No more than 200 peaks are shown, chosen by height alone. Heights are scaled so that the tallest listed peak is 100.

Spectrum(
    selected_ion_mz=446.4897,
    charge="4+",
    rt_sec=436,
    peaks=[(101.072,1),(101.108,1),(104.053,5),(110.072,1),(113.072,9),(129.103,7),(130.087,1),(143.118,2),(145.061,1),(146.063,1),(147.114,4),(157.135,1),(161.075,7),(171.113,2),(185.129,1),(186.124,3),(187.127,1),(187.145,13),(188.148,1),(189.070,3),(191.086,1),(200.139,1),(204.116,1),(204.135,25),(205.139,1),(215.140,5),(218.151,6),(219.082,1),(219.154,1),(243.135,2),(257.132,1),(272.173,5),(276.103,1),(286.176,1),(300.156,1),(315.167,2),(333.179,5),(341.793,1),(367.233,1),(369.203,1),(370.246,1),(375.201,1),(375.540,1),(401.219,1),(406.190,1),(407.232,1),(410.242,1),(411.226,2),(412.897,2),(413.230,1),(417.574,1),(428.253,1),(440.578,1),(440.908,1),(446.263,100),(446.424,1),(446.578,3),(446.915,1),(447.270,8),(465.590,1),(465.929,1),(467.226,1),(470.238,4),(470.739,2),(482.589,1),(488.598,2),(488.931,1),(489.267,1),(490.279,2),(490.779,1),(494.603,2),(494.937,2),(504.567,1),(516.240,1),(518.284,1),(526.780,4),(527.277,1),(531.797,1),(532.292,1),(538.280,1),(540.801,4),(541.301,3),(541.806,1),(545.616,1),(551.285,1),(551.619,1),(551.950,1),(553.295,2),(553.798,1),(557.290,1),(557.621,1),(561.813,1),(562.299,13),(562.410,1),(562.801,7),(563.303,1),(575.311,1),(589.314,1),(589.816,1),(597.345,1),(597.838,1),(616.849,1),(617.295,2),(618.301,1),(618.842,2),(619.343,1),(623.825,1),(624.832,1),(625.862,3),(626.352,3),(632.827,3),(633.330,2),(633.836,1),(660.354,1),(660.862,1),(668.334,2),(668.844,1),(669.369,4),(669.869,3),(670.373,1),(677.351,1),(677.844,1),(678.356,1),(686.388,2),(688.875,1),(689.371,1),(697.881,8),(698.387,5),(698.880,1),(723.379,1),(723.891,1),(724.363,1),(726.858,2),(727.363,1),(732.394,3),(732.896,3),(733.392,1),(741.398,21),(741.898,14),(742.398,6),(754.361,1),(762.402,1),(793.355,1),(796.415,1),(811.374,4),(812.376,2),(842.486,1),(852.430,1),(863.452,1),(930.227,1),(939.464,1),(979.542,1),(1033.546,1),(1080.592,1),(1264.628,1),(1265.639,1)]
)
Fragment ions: 147.114 is y1, 218.151 is y2, 333.179 is y3, 686.388 is y7, 842.486 is y8, 979.542 is y9, 490.279 is y9++, 1080.592 is y10, 540.801 is y10++, 597.345 is y11++, 625.862 is y12++, 417.574 is y12+++, 669.369 is y13++, 697.881 is y14++, 465.590 is y14+++, 741.398 is y15++, 494.603 is y15+++, 538.280 is y16+++, 557.290 is y17+++, 171.113 is b2, 129.103 is y1-H2O, 130.087 is y1-NH3, 200.139 is y2-H2O, 315.167 is y3-H2O, 531.797 is y10-H2O++, 616.849 is y12-H2O++, 660.862 is y13-NH3++, 688.875 is y14-H2O++, 689.371 is y14-NH3++, 732.394 is y15-H2O++, 143.118 is a2, 276.103 is GMS internal, 101.108 is imm(K), 104.053 is imm(M), 110.072 is imm(H), 219.154 is y2 iso1, 465.929 is y14+++ iso1, 490.779 is y9++ iso1, 494.937 is y15+++ iso1, 541.301 is y10++ iso1, 541.806 is y10++ iso2, 557.621 is y17+++ iso1, 669.869 is y13++ iso1, 670.373 is y13++ iso2, 698.387 is y14++ iso1, 732.896 is y15-H2O++ iso1, 733.392 is y15-H2O++ iso2, 741.898 is y15++ iso1, 742.398 is y15++ iso2
Putative IDs:
- IGMSGSGLTHRPAGKDAK - very high
Mods: none; Explained intensity: 32%; Neutral mass: 1781.930 Da
Another precursor seems to contribute: TLALKGHTDEPR, charge 3, m/z 446.58; its peaks: 215.140 is b2, 272.173 is y2, 286.176 is b3, 401.219 is y3, 516.240 is y4, 617.295 is y5, 811.374 is y7, 939.464 is y8

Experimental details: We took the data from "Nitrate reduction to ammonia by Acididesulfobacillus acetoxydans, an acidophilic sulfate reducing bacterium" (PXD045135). The analysed material came from Acididesulfobacillus acetoxydans. The sample: strain: DSM 29876; material: cells; medium: anoxic basal medium with glycerol and yeast extract; time: mid-exponential phase; treatment: sulfate as electron acceptor (20 mM sulfate). The proteins underwent trypsin digestion. The instrument in this experiment was Orbitrap Exploris 480; ions were fragmented by HCD.